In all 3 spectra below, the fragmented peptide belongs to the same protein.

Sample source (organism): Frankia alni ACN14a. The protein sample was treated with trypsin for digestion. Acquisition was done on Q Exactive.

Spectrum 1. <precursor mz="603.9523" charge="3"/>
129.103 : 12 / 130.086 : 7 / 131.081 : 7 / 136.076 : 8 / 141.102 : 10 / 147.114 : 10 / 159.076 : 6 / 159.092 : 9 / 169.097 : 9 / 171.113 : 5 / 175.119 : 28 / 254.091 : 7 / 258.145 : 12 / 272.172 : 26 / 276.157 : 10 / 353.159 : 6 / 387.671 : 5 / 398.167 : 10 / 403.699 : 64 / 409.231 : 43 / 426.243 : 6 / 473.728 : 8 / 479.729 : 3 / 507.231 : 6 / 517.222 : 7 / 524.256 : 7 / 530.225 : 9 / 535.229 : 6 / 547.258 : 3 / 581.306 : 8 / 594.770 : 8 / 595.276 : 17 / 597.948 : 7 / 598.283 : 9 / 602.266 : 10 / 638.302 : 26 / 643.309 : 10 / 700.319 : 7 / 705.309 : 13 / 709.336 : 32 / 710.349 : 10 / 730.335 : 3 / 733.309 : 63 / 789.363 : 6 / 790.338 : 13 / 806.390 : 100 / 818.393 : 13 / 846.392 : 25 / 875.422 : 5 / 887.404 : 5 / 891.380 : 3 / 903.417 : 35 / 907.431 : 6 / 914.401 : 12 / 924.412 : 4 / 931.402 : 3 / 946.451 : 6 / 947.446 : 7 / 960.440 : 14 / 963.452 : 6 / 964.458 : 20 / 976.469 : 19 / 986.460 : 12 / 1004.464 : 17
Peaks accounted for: y1 +R at 175.119, y2 +P at 272.172, y3 +H at 409.231, y4 +D at 524.256, y5 +N at 638.302, y6 +A at 709.336, y7 +P at 806.390, y7^2 at 403.699, y8 +T at 907.431, y9 +G at 964.458, b5 at 602.266, b6 +M at 733.309, b7 +I at 846.392, b8 +G at 903.417, b9 +T at 1004.464, y4-17 at 507.231, y7-17 at 789.363, y9-18 at 946.451, y9-17 at 947.446, y9-18^2 at 473.728, b9-18 at 986.460, a6 at 705.309, a7 at 818.393, a8 at 875.422, a9 at 976.469, precursor-18^3 at 597.948, precursor-17^3 at 598.283, internal GT-28 at 131.081, internal PA-28 at 141.102, internal GT at 159.076, internal PA at 169.097, internal IG at 171.113, internal PAND at 398.167, internal PANDH at 535.229, imm W at 159.092
Candidate peptides:
  WRDSGMIGTPANDHPR - 0.98

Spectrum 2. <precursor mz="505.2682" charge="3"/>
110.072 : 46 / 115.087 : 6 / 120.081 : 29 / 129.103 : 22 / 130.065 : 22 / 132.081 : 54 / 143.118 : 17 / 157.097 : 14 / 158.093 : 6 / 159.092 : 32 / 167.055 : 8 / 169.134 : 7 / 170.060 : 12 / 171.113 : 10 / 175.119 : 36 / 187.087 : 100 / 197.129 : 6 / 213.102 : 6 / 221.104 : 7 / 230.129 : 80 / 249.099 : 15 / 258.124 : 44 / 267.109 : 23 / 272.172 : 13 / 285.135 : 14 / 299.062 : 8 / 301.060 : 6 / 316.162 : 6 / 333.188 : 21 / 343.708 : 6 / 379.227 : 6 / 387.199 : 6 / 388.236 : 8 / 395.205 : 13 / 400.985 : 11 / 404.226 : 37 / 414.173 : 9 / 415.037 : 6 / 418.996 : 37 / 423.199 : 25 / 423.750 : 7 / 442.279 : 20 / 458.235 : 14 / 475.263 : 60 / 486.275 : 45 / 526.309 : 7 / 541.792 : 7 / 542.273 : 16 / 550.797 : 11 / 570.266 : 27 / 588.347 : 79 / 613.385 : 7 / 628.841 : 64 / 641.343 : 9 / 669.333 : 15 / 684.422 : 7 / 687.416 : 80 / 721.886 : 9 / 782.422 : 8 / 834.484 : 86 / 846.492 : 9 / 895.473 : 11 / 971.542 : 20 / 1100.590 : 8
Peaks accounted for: y1 +R at 175.119, y3 +GT at 333.188, y4 +A at 404.226, y5 +A at 475.263, y6 +L at 588.347, y7 +V at 687.416, y8 +F at 834.484, y9 +H at 971.542, y9^2 at 486.275, y10 +E at 1100.590, y10^2 at 550.797, y12^2 +GV at 628.841, y13^2 +W at 721.886, b2 +AW at 258.124, y1-17 at 158.093, y3-17 at 316.162, y4-17 at 387.199, y5-17 at 458.235, y10-18^2 at 541.792, a2 at 230.129, internal GV-28 at 129.103, internal GV at 157.097, internal EH-18 at 249.099, internal EH at 267.109, internal HF at 285.135, internal GVEH at 423.199, imm H at 110.072, imm F at 120.081, imm W at 159.092
Candidate peptides:
  AWGVEHFVLAAGTR - 0.99

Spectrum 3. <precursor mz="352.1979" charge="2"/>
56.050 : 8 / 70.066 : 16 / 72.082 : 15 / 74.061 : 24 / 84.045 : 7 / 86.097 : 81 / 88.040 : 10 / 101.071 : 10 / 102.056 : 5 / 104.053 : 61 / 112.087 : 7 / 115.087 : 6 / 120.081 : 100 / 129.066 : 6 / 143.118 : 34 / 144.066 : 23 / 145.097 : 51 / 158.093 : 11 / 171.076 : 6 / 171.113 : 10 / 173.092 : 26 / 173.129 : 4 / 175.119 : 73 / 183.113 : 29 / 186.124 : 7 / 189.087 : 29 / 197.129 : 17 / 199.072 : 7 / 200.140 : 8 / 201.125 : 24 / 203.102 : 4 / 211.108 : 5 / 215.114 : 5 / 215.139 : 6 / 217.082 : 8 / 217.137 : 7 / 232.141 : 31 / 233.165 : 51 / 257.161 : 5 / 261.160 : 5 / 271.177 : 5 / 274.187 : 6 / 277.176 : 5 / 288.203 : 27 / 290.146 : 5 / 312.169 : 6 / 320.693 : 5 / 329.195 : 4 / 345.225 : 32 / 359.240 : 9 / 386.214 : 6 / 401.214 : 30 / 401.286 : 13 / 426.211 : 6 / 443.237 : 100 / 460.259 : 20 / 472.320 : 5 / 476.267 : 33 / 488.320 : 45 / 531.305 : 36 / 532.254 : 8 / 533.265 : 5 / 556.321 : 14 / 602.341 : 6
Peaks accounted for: y1 +R at 175.119, y2 +G at 232.141, y3 +P at 329.195, y4 +G at 386.214, y5 +G at 443.237, y6 +L at 556.321, b2 +FL at 261.160, y1-17 at 158.093, y2-17 at 215.114, y3-17 at 312.169, y5-17 at 426.211, a2 at 233.165, internal LG-28 at 143.118, internal LG at 171.113, imm P at 70.066, imm L/I at 86.097, imm R-17 at 112.087, imm F at 120.081
Candidate peptides:
  FLGGPGR - 0.99

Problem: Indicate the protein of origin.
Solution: 1D-myo-inositol 2-acetamido-2-deoxy-alpha-D-glucopyranoside deacetylase 2 (mshB2, Q0RCR9).

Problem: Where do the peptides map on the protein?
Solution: FLGGPGR (80-86), WRDSGMIGTPANDHPR (87-102), AWGVEHFVLAAGTR (261-274).

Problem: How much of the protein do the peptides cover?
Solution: 37 of 293 residues covered (13%).